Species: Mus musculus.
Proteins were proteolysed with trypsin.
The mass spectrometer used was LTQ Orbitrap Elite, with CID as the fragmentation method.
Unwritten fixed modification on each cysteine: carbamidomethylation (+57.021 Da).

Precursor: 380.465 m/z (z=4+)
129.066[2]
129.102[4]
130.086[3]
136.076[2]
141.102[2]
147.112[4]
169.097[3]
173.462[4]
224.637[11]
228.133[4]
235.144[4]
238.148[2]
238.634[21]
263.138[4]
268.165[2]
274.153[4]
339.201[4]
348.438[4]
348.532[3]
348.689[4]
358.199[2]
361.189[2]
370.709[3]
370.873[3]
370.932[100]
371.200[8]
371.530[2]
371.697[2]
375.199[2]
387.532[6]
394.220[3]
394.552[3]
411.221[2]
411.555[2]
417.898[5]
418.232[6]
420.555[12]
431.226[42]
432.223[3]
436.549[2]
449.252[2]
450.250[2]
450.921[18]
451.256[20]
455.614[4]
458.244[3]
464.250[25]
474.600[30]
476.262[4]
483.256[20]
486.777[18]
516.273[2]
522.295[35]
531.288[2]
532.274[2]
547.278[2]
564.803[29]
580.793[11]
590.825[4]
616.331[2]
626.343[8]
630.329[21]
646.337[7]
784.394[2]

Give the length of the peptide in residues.
Peptide length = 14 residues.

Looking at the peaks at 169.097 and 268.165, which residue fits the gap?
The gap amounts to 99.068; the matching residue is valine (V) at residue mass 99.068.

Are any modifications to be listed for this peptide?
No modifications to list.

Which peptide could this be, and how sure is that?
PAVAHAAEREQVIK, probability 99%

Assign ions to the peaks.
147.112 is y1, 451.256 is y7++, 486.777 is y8++, 522.295 is y9++, 348.532 is y9+++, 590.825 is y10++, 394.220 is y10+++, 626.343 is y11++, 417.898 is y11+++, 450.921 is y12+++, 474.600 is y13+++, 169.097 is b2, 268.165 is b3, 339.201 is b4, 476.262 is b5, 238.634 is b5++, 274.153 is b6++, 580.793 is b11++, 387.532 is b11+++, 630.329 is b12++, 420.555 is b12+++, 458.244 is b13+++, 129.102 is y1-H2O, 130.086 is y1-NH3, 141.102 is a2, 228.133 is int(QV), 394.552 is y10+++ 13C, 418.232 is y11+++ 13C

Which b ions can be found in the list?
b2, b3, b4, b5, b6, b11, b12 and b13.

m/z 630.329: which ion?
m/z 630.329 is assigned as b12++, that is, the first 12 residues (PAVAHAAEREQV), charge 2+.

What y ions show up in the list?
y1, y7, y8, y9, y10, y11, y12 and y13.

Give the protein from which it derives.
Stonin-2 (Ston2, Q8BZ60), residues 513 to 526.